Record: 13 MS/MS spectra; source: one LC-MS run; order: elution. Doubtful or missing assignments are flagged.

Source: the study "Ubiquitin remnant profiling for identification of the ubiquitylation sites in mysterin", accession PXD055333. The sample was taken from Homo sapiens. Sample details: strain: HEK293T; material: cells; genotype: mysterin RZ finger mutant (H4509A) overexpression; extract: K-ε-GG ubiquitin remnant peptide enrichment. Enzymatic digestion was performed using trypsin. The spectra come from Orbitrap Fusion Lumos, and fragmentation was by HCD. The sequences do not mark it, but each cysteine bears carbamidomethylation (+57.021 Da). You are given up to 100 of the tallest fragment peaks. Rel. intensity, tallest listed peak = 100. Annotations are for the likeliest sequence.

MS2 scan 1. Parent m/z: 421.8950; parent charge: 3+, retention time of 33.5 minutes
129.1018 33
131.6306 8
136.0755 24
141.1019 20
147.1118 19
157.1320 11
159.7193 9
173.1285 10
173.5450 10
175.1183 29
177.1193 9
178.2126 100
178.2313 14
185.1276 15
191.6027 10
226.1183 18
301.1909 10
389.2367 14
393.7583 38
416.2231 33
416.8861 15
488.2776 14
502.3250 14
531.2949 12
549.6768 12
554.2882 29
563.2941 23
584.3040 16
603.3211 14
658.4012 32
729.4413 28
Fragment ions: -
Possible peptides: unassigned

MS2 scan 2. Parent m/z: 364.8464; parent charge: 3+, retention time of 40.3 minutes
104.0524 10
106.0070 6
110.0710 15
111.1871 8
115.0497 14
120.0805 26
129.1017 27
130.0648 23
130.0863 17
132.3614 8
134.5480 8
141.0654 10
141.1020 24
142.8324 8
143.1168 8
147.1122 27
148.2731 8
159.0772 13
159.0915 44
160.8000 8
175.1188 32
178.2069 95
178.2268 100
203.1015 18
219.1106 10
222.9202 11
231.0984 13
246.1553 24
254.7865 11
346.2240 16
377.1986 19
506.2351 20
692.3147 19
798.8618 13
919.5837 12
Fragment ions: [(175.1188, "y1+"), (246.1553, "y2+"), (377.1986, "y3+"), (506.2351, "y4+"), (692.3147, "y5+"), (159.0772, "b2+"), (141.0654, "b2-H2O+"), (104.0524, "immonium M"), (159.0915, "immonium W")]
Possible peptides:
#1 GTK(gg)WEMAR, probability 95%
Share of listed intensity explained: 26% | Residues whose order the peaks leave open: G1-T2

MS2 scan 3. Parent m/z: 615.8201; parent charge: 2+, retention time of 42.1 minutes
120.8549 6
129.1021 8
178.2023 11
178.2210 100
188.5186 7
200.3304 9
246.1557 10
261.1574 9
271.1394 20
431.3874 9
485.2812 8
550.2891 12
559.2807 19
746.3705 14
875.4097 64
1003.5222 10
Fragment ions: [(246.1557, "y2+"), (746.3705, "y6+"), (875.4097, "y7+"), (559.2807, "y8++"), (485.2812, "b3+")]
Possible peptides:
#1 LK(gg)EELEEAR, probability 90%
Share of listed intensity explained: 36% | Residues whose order the peaks leave open: E4-E7, A8-R9

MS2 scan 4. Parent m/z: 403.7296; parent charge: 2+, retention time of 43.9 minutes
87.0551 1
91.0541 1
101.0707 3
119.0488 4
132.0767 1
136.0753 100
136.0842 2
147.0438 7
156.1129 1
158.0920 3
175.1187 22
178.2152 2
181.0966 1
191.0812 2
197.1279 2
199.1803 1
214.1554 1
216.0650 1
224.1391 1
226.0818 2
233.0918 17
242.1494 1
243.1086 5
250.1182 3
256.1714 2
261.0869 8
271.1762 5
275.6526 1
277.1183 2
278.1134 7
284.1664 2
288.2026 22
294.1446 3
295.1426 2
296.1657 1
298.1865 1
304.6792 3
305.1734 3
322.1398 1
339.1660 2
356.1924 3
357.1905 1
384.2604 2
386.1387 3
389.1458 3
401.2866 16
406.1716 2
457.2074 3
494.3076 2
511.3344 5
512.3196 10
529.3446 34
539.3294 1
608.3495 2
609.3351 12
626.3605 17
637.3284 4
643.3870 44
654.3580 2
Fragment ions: -
Possible peptides: none found

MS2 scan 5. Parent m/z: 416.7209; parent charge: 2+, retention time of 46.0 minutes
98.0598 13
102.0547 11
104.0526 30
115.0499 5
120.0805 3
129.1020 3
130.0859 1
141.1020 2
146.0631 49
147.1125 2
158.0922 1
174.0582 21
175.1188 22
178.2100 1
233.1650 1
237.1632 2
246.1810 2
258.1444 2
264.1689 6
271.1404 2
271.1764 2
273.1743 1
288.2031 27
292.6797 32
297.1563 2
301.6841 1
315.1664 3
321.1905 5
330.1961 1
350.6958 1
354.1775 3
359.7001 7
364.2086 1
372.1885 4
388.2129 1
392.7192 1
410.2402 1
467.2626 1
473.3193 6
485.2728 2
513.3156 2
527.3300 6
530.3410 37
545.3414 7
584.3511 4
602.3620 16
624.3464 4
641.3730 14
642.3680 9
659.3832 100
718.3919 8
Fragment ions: -
Possible peptides: no reliable match

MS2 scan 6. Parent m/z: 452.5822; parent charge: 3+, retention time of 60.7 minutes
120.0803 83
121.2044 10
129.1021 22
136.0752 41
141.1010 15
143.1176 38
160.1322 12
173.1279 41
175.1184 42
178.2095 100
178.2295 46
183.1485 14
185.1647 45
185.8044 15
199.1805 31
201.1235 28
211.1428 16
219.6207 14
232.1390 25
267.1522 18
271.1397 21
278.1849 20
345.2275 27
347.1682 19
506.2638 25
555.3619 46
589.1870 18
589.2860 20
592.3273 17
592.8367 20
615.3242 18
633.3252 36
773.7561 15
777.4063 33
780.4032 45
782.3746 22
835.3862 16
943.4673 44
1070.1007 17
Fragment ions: -
Possible peptides: unassigned

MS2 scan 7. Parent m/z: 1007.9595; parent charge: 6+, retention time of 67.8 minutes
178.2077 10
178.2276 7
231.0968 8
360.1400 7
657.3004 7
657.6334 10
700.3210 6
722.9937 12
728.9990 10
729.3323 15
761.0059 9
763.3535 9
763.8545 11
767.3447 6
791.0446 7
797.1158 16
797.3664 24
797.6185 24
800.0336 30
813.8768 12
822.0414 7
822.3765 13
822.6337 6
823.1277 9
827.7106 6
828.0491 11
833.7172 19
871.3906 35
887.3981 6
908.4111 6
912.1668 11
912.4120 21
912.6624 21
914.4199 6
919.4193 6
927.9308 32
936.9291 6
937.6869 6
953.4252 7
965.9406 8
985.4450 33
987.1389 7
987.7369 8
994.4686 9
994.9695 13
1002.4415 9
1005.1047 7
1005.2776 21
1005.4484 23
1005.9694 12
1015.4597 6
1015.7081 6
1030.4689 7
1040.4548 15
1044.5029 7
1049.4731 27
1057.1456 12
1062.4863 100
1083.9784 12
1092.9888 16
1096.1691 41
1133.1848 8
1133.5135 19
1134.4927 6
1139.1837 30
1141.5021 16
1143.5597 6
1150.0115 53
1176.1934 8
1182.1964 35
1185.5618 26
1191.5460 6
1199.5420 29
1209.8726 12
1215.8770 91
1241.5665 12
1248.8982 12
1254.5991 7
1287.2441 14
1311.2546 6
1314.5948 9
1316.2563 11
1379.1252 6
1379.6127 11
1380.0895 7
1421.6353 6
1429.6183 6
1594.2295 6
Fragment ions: -
Possible peptides: no peptide assigned

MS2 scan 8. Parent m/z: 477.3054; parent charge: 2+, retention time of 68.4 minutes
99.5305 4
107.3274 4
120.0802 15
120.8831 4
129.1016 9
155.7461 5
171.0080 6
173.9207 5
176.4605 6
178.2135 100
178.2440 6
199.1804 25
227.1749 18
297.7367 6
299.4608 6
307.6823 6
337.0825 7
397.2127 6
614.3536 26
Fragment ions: -
Possible peptides: none found

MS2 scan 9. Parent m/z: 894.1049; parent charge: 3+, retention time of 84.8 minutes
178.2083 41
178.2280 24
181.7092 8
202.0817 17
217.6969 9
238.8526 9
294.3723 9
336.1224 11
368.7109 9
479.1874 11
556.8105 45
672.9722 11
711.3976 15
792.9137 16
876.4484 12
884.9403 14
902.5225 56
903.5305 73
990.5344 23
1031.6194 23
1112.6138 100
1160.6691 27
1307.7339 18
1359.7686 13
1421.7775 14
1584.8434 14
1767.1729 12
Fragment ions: -
Possible peptides: unidentified

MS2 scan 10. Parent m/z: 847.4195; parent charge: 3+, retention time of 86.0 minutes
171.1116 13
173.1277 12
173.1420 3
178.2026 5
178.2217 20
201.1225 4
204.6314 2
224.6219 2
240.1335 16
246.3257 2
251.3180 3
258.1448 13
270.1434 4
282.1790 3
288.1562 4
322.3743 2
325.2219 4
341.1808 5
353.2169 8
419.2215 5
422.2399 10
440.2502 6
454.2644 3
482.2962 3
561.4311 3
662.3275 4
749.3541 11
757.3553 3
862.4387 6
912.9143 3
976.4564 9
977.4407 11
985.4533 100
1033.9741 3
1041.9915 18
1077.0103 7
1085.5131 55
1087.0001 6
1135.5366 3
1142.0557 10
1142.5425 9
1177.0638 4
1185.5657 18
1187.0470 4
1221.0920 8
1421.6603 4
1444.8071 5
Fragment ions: -
Possible peptides: unidentified

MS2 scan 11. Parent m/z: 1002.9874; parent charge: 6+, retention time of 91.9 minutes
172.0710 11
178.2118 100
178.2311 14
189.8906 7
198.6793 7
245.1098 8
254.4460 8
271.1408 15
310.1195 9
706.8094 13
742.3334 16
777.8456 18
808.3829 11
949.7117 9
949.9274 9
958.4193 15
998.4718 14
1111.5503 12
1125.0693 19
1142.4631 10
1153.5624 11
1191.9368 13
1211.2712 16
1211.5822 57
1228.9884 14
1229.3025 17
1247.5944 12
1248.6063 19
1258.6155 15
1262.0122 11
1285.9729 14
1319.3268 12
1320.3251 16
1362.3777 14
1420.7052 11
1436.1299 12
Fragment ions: -
Possible peptides: no confident match

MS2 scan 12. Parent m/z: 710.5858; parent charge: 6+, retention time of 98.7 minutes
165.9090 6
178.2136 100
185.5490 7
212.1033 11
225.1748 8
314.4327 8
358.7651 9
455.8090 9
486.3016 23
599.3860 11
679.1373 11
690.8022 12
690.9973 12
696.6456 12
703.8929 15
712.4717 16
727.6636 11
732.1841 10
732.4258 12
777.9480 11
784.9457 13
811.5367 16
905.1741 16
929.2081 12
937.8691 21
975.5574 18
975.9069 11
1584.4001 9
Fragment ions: -
Possible peptides: none found

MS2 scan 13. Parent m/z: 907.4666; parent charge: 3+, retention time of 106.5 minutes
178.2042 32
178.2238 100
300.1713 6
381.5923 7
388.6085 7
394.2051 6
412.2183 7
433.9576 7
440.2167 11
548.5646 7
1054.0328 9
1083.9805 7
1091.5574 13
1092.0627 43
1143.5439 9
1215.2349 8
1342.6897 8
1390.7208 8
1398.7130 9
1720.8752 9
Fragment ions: [(1143.5439, "y9+"), (1398.7130, "y12+"), (1091.5574, "y20++"), (440.2167, "b4+"), (412.2183, "a4+")]
Possible peptides:
#1 ENPVVPIGCLATAAALTYGLYSFHR, probability 60%